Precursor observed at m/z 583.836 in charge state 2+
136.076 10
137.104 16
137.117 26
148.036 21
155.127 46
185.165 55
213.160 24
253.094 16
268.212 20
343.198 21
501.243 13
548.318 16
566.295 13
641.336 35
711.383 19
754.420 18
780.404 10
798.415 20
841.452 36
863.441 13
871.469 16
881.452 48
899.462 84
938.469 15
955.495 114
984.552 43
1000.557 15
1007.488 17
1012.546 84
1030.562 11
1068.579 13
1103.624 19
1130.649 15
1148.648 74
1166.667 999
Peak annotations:
mz,ion
136.076,Y immonium
137.117,y1-H2O
155.127,y1
268.212,y2
548.318,b5
711.383,b6
780.404,b7-H2O
798.415,b7
871.469,a8
881.452,b8-H2O
899.462,b8
984.552,a9
1000.557,y9
1012.546,b9
1166.667,p
Top candidate: R(+10)PGNIYSTLK(+8) (0.99)
PTMs: a heavy SILAC label on R1 and a heavy SILAC label on K10 | Formula: C39[13C]12H85N9[15N]6O15 | Monoisotopic mass: 1165.6574 Da | Bond coverage: 6 of 9 | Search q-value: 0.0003 | Protein: Raftlin (RFTN1, Q14699) | Protein positions: 15-24 | Species: Homo sapiens | Order taken from the database: P2-I5

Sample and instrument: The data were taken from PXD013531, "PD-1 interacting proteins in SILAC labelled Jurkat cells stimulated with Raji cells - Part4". This sample is of Homo sapiens origin. The study identifies proteins that interact with PD-1 in Jurkat T cells expressing Twin-Strep-tagged PD-1 after contact with SILAC heavy-labelled Raji B cells, expressing or lacking PD-L1, that present the superantigen SEE. Cells were analysed before stimulation and after 2 min of stimulation, in three independent replicates. Jurkat-PD-1-OST cells mixed with SILAC heavy (Lys8/Arg10) Raji cells plus SEE, lysed in n-dodecyl-β-maltoside, Strep-Tactin affinity purification, trypsin digestion; Orbitrap Fusion Lumos HCD data-dependent acquisition. The sample: strain: Jurkat T cells with heavy-labelled Raji B cells; material: PD-1-OST affinity-purified complexes from cell lysate; extract: Strep-Tactin affinity purification. Peptides were produced with trypsin as the protease. The instrument in this experiment was Orbitrap Fusion Lumos. These are deconvoluted peaks, so an ion of higher charge, the precursor included, can appear at its 1+ m/z.